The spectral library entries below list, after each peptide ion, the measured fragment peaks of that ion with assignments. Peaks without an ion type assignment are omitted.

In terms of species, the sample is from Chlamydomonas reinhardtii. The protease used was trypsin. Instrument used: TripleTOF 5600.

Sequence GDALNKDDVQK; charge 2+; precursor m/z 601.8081
130.084	50	y1-NH3
275.174	50	y2
423.722	50	y7++
489.274	50	y4
829.371	50	b8
829.408	50	y7-NH3
846.425	50	y7
959.509	100	y8
Assignment confidence: 99%